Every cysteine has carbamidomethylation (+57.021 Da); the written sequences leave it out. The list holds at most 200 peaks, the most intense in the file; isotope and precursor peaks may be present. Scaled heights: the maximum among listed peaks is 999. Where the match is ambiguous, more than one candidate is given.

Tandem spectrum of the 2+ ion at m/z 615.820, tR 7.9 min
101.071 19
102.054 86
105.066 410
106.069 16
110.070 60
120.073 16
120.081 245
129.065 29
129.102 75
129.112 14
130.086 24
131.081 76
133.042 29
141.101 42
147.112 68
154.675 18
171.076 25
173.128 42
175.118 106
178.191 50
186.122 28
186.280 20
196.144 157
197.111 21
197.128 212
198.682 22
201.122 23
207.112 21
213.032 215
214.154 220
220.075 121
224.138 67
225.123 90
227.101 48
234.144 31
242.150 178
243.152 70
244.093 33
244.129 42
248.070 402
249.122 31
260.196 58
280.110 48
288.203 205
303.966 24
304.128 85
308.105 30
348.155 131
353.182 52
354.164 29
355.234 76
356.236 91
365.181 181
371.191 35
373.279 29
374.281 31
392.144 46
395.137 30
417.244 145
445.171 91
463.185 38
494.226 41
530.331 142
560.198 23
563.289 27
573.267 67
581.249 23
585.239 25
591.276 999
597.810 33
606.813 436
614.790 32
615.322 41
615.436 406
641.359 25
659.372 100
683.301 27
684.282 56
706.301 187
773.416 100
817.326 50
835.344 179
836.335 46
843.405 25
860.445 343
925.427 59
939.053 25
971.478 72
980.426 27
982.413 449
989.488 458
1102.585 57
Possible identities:
1. QLESNEIEIR | 99%
Formula: C51H87N15O20; Theoretical neutral mass: 1229.6252 Da; Backbone bonds with an ion: 9 of 9; Neutral mass: 1229.625 Da
Assigned peaks: 175.118 y1 +R, 288.203 y2 +I, 417.244 y3 +E, 530.331 y4 +I, 659.372 y5 +E, 773.416 y6 +N, 860.445 y7 +S, 989.488 y8 +E, 1102.585 y9 +L, 242.150 b2 +QL, 371.191 b3 +E, 641.359 y5-H2O, 971.478 y8-H2O, 224.138 b2-H2O, 225.123 b2-NH3, 353.182 b3-H2O, 354.164 b3-NH3, 683.301 b6-H2O, 684.282 b6-NH3, 925.427 b8-H2O, 101.071 a1, 214.154 a2, 606.813 prec-H2O^2+, 102.054 imm(E), 129.112 imm(R), 243.152 b2 13C

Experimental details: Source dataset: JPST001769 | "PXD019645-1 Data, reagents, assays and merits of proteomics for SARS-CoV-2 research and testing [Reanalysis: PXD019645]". The proteins had been digested by trypsin. The instrument in this experiment was Orbitrap Fusion Lumos.